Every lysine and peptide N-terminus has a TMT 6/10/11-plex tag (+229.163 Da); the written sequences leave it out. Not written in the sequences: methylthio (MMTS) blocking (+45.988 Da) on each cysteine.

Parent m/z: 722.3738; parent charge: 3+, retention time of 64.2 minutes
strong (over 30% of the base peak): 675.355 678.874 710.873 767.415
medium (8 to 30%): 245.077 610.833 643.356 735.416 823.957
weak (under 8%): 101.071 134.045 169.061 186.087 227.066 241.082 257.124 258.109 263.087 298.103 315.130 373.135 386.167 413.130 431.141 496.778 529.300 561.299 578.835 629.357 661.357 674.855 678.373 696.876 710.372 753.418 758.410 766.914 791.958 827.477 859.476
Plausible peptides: {"M[+15.9949]KEEEVEALLAGQED": 0.99}
Theoretical neutral mass: 2164.0975 Da; Precursor error: +1.0 ppm; Explained intensity: 68%; From protein: Myosin light chain 1/3, skeletal muscle isoform (Myl1, P05977); Protein's organism: Mus musculus; Neutral mass: 2164.100 Da; Specificity: one end was not made by the enzyme
Fragment matches: Imm-Q 101.071, y1 134.045, int(GQ) 186.087, y2-H2O 245.077, int(AGQ) 257.124, int(QE) 258.109, y2 263.087, int(GQE) 315.130, y3-H2O 373.135, int(AGQE) 386.167, y4-NH3 431.141, b4^2 496.778, b5^2 561.299, b6^2 610.833, b7^2 675.355, b8^2 710.873, b9-H2O^2 758.410, b9^2 767.415, b10^2 823.957, b11^2 859.476

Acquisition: organism=Mus musculus. Conditions of this sample: strain: C57BL/6J; material: quadriceps muscle; extract: TiO2 phosphopeptide enrichment (acetyl-lysine flow-through); sex: male; mixed groups: young, aged, aged + Corylin, pooled reference. Protease: trypsin. Recorded on Orbitrap Fusion Lumos.